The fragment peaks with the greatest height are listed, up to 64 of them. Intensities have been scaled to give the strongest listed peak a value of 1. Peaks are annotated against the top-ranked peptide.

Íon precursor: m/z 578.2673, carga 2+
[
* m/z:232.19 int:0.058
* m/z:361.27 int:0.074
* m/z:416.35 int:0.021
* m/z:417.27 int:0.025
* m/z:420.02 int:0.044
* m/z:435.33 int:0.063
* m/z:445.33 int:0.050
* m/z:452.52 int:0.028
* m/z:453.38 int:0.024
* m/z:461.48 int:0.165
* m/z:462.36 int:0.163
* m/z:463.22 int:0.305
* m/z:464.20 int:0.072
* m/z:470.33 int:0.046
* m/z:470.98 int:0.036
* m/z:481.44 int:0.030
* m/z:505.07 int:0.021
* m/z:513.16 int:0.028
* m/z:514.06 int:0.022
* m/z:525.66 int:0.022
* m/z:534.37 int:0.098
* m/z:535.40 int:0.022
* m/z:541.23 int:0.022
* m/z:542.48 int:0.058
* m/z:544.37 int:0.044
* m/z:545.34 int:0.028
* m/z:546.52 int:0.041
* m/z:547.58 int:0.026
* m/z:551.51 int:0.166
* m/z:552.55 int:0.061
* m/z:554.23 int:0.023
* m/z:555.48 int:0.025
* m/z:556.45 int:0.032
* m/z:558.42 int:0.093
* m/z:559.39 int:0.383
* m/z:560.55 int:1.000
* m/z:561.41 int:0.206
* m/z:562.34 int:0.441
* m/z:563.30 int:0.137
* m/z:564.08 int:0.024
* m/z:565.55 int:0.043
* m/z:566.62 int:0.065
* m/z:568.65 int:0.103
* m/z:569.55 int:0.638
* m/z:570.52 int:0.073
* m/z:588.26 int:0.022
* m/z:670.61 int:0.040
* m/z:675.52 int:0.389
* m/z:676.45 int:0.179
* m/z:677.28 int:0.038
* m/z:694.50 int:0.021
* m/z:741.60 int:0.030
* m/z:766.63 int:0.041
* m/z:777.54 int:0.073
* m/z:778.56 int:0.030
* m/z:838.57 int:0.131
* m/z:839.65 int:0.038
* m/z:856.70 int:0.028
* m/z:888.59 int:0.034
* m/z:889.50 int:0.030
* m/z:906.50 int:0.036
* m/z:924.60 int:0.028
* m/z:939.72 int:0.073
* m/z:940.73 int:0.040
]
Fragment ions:
| m/z | ion |
|---|---|
| 232.19 | y(2) |
| 361.27 | y(3) |
| 462.36 | y(4) |
| 675.52 | y(6) |
| 838.57 | y(7) |
| 481.44 | b(4) |
| 694.50 | b(6) |
| 924.60 | b(8) |
| 445.33 | y(4)-NH3 |
| 558.42 | y(5)-H2O |
| 559.39 | y(5)-NH3 |
| 461.48 | y(8)-H2O(2+) |
| 463.22 | b(4)-H2O |
| 562.34 | b(5)-H2O |
| 777.54 | b(7)-H2O |
| 906.50 | b(8)-H2O |
| 569.55 | prec-H2O(2+) |
| 464.20 | b(4)-H2O 13C |
| 563.30 | b(5)-H2O 13C |
| 839.65 | y(7) 13C |
Putative peptide: ESTYVNTEGR (confidence 99%)
Mods: none
Calculated mass: 1154.5204 Da
Precursor error: -0.3 ppm
Bond coverage: 5 of 9
Neutral mass: 1154.520 Da
Order not shown by the fragments: E1-T3, V5-N6, G9-R10

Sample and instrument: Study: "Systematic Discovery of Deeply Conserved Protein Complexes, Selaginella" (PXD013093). Origin (species): Selaginella moellendorffii. Experimental condition: run type: fraction series; material: green tissue; extract: native protein extract, size exclusion chromatography; fraction: SEC fraction 05. The sample was digested using trypsin. Mass spectrometer: Orbitrap Fusion Lumos. Low-resolution MS/MS; allow 0.5 m/z on fragment masses.